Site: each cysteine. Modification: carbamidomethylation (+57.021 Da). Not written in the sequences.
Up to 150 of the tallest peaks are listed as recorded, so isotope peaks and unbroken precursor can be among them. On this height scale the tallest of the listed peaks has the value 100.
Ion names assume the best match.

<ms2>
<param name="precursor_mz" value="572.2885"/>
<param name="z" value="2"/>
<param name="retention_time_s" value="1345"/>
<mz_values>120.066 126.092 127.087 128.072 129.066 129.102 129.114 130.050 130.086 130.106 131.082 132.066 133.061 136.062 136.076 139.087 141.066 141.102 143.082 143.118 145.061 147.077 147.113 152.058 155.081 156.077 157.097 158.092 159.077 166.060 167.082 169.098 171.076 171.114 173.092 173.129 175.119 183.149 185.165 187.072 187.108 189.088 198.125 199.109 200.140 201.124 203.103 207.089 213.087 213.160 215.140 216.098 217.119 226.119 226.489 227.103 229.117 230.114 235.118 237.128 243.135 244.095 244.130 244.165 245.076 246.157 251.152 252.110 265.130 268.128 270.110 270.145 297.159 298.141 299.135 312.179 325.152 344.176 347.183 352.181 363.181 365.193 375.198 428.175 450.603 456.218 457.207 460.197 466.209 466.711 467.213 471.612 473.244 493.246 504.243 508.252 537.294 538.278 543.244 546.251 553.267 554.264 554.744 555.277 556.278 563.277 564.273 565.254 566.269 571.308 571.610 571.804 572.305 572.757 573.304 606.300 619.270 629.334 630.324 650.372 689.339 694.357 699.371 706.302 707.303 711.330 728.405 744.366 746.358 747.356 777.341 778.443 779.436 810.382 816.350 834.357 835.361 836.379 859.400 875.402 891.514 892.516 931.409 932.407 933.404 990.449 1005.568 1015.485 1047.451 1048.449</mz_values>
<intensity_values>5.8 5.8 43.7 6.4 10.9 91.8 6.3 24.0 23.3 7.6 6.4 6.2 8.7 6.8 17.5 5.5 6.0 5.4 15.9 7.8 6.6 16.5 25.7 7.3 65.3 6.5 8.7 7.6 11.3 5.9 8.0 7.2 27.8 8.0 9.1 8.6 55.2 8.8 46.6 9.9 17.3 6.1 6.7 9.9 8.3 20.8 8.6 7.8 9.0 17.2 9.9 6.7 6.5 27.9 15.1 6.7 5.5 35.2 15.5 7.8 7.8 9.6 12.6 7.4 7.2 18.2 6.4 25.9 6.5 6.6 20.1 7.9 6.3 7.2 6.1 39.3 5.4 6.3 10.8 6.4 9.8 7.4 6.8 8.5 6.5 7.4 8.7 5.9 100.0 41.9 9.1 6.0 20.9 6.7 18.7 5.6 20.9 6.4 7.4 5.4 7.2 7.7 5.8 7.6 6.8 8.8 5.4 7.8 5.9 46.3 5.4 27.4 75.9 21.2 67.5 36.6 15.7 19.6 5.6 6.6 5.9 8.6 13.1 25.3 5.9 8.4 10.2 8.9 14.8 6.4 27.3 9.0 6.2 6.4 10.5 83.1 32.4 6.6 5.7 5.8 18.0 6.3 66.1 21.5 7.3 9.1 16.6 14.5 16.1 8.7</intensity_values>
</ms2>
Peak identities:
175.119 → y1 +R
246.157 → y2 +A
375.198 → y3 +E
504.243 → y4 +E
619.270 → y5 +D
706.302 → y6 +S
777.341 → y7 +A
834.357 → y8 +G
931.409 → y9 +P
466.209 → y9^2
213.160 → b2 +IV
158.092 → y1-17
816.350 → y8-18
457.207 → y9-18^2
185.165 → a2
563.277 → precursor-18^2
216.098 → int(GAS)
226.119 → int(PGA)
428.175 → int(PGASD)
129.114 → imm(R)
466.711 → y9^2+i
467.213 → y9^2+2i
707.303 → y6+i
835.361 → y8+i
932.407 → y9+i
933.404 → y9+2i
Call: IVPGASDEEAR
ID confidence: 99%
Formula: C47H78N14O19 | Mass error: +5.0 ppm | Share of listed intensity explained: 29% | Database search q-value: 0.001 | Stretches of unproven order: I1-V2

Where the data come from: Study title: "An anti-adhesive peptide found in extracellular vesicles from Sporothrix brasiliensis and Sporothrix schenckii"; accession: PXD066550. The analysed material came from Sporothrix sp. Enzymatic digestion was performed using trypsin. Which instrument and fragmentation? Orbitrap Exploris 480 and HCD.